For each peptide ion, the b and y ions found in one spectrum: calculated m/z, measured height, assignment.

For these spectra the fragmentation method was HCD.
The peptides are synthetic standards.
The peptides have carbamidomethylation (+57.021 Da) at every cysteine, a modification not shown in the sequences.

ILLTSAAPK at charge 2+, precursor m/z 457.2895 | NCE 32
147.113;4 (y1),
227.175;54 (b2),
244.166;80 (y2),
287.663;1 (y6++),
315.203;15 (y3),
340.259;2 (b3),
344.205;1 (y7++),
386.240;5 (y4),
400.747;1 (y8++),
441.307;1 (b4),
473.272;16 (y5),
574.320;43 (y6),
687.404;100 (y7),
800.488;26 (y8)

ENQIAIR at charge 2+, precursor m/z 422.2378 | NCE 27
175.119;20 (y1),
236.666;1 (y4++),
244.093;5 (b2),
288.203;20 (y2),
300.695;2 (y5++),
357.716;2 (y6++),
359.240;100 (y3),
472.324;43 (y4),
485.235;1 (b4),
556.273;1 (b5),
600.383;30 (y5),
714.426;3 (y6)

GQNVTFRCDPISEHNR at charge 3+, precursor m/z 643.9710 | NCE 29
175.119;11 (y1),
186.087;46 (b2),
213.614;3 (y3++),
289.162;5 (y2),
300.130;21 (b3),
321.651;8 (y5++),
378.193;2 (y6++),
399.199;6 (b4),
426.221;17 (y3),
426.720;32 (y7++),
539.740;3 (b9++),
555.263;9 (y4),
588.267;6 (b10++),
642.295;80 (y5),
642.299;80 (y10++),
644.809;87 (b11++),
715.833;20 (y11++),
755.379;12 (y6),
766.357;89 (y12++),
803.416;2 (b7),
815.891;38 (y13++),
821.376;5 (b14++),
852.432;50 (y7),
872.913;100 (y14++),
878.397;4 (b15++),
967.459;3 (y8),
1078.474;21 (b9),
1127.490;3 (y9)

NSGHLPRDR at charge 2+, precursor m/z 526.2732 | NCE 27
175.119;100 (y1),
202.082;4 (b2),
290.146;5 (y2),
396.163;13 (b4),
397.225;8 (y6++),
425.736;18 (y7++),
469.252;10 (y8++),
509.247;42 (b5),
543.300;19 (y4),
656.384;6 (y5),
762.401;4 (b7),
877.427;97 (b8)

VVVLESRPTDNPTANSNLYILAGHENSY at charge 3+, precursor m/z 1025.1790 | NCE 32
182.081;11 (y1),
199.144;100 (b2),
269.113;13 (y2),
298.213;55 (b3),
411.297;9 (b4),
540.339;8 (b5),
605.825;7 (b11++),
627.371;8 (b6),
649.258;32 (y5),
704.875;4 (b13++),
706.279;60 (y6),
777.316;58 (y7),
783.472;59 (b7),
797.415;4 (b15++),
833.397;3 (y15++),
840.931;5 (b16++),
890.400;56 (y8),
932.447;4 (y17++),
954.495;30 (b18++),
981.573;5 (b9),
1003.484;42 (y9),
1096.600;48 (b10),
1166.548;47 (y10),
1210.643;84 (b11),
1267.599;3 (y23++),
1279.632;13 (y11),
1281.669;6 (b24++),
1332.120;4 (y24++),
1388.662;5 (y25++),
1393.675;10 (y12),
1408.743;16 (b13),
1438.197;7 (y26++),
1479.780;26 (b14),
1593.823;11 (b15),
1594.750;14 (y14),
1665.787;7 (y15),
1766.834;3 (y16),
1794.898;4 (b17),
1863.887;3 (y17)

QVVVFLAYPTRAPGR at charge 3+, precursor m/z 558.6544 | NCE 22
175.119;1 (y1),
228.134;13 (b2),
327.203;5 (b3),
377.720;4 (y7++),
426.271;2 (b4),
459.251;13 (y8++),
494.770;31 (y9++),
551.312;50 (y10++),
573.340;1 (b5),
624.846;100 (y11++),
674.380;46 (y12++),
721.911;5 (b13++),
723.914;76 (y13++),
773.449;4 (y14++)

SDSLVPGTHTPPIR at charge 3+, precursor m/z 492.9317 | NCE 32
175.119;5 (y1),
203.066;21 (b2),
241.658;1 (y4++),
288.203;1 (y2),
290.098;12 (b3),
360.711;5 (y6++),
385.256;2 (y3),
403.182;4 (b4),
411.235;3 (y7++),
439.746;6 (y8++),
482.309;31 (y4),
488.272;100 (y9++),
502.251;1 (b5),
537.806;19 (y10++),
583.356;13 (y5),
594.348;1 (y11++),
637.864;2 (y12++),
695.378;1 (y13++),
720.415;5 (y6),
821.463;2 (y7),
878.484;4 (y8),
975.537;19 (y9),
1074.605;1 (y10)

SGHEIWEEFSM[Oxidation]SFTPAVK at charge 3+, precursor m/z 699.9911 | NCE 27
147.113;28 (y1),
414.271;63 (y4),
448.731;22 (y8++),
484.709;22 (b8++),
515.319;27 (y5),
524.246;37 (b5),
662.387;35 (y6),
710.326;36 (b6),
749.419;100 (y7),
839.368;33 (b7),
896.455;57 (y8),
968.411;83 (b8),
983.487;59 (y9),
1115.479;36 (b9)

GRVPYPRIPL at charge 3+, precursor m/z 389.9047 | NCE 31
132.102;11 (y1),
214.130;30 (b2),
229.155;15 (y2),
313.198;100 (b3),
410.251;7 (b4),
413.738;57 (b7++),
573.314;15 (b5),
595.393;95 (y5)

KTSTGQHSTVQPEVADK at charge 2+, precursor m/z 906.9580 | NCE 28
147.113;6 (y1),
262.140;17 (y2),
317.182;2 (b3),
333.177;38 (y3),
418.230;2 (b4),
432.245;25 (y4),
475.251;3 (b5),
561.288;2 (y5),
578.291;10 (b11++),
603.310;11 (b6),
658.341;100 (y6),
691.339;13 (b13++),
740.369;19 (b7),
740.873;33 (b14++),
748.871;6 (y14++),
776.392;24 (b15++),
786.399;20 (y7),
792.387;23 (y15++),
827.401;10 (b8),
833.905;81 (b16++),
842.910;55 (y16++),
885.468;17 (y8),
928.448;8 (b9),
986.515;12 (y9),
1027.517;36 (b10),
1073.547;19 (y10),
1155.575;74 (b11),
1210.606;17 (y11),
1381.671;10 (b13),
1395.686;5 (y13),
1480.739;15 (b14),
1551.776;3 (b15),
1666.803;2 (b16)

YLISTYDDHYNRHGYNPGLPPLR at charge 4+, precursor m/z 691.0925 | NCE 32
175.119;24 (y1),
241.658;9 (y4++),
277.155;84 (b2),
385.256;11 (y3),
482.309;63 (y4),
597.645;30 (y15+++),
635.987;13 (y16+++),
728.684;11 (y18+++),
745.902;14 (y13++),
749.467;34 (y7),
762.366;13 (y19+++),
791.377;89 (y20+++),
827.434;21 (y14++),
829.072;100 (y21+++),
863.510;19 (y8),
895.964;24 (y15++),
953.477;17 (y16++),
1010.990;21 (y17++)

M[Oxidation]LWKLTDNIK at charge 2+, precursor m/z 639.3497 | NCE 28
147.113;68 (y1),
260.197;19 (y2),
261.127;47 (b2),
374.240;59 (y3),
416.250;4 (y7++),
447.206;71 (b3),
452.733;4 (b7++),
489.267;15 (y4),
509.290;51 (y8++),
565.832;14 (y9++),
575.301;10 (b4),
590.314;56 (y5),
688.385;19 (b5),
703.398;100 (y6),
789.433;6 (b6),
831.493;86 (y7),
904.460;33 (b7),
1017.573;87 (y8),
1130.657;6 (y9),
1131.587;23 (b9)

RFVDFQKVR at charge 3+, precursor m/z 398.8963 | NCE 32
175.119;23 (y1),
201.645;1 (y3++),
259.640;1 (b4++),
265.674;1 (y4++),
274.187;22 (y2),
304.177;15 (b2),
339.208;5 (y5++),
396.722;1 (y6++),
402.282;44 (y3),
403.245;14 (b3),
510.785;1 (b8++),
518.272;100 (b4),
530.341;20 (y4),
665.341;12 (b5),
677.409;4 (y5),
792.436;2 (y6),
793.399;3 (b6),
891.505;1 (y7),
1038.573;1 (y8)